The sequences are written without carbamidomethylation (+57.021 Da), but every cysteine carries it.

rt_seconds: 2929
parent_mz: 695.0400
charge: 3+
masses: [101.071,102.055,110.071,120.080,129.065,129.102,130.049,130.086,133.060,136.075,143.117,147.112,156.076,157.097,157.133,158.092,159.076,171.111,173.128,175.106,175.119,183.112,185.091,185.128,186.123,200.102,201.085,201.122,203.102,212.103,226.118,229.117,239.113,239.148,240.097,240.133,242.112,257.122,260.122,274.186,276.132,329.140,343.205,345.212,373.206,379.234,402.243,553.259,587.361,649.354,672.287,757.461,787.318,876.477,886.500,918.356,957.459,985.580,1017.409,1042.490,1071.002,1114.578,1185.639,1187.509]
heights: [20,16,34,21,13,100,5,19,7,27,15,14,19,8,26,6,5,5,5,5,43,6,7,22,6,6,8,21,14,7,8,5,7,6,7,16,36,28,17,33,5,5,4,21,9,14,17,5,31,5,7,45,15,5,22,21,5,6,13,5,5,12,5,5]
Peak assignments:
* 757.461 = y8
* 175.119 = y1
* 587.361 = y6
* 157.133 = a2
* 886.500 = y9
* 185.128 = b2
* 101.071 = imm. Q
* 402.243 = y4
* 102.055 = imm. E
* 379.234 = y8^2
* 985.580 = y10
* 158.092 = y1-NH3
* 1185.639 = y12
* 876.477 = y17-H2O^2
* 329.140 = internal AEQ
* 649.354 = y13-NH3^2
* 553.259 = b5-NH3
Potential peptides:
* IAEQQKAQ[Deamidated]AEVEGLGKGVAR, probability 35%
* IAEQQ[Deamidated]KAQAEVEGLGKGVAR, probability 25%
* IAEQ[Deamidated]QKAQAEVEGLGKGVAR, probability 20%
* IAEQQKAQAEVEGLGKGVAR with an M+1 precursor, probability 10%
Precursor neutral mass: 2082.098 Da

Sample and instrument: The sample analysed here came from Homo sapiens. Conditions of this sample: material: primary fibroblasts; treatment: untreated control; extract: nuclear protein fraction; method: LC-MS/MS Q Exactive, data-dependent, label-free. Protein cleavage by trypsin. How were the ions fragmented? By HCD.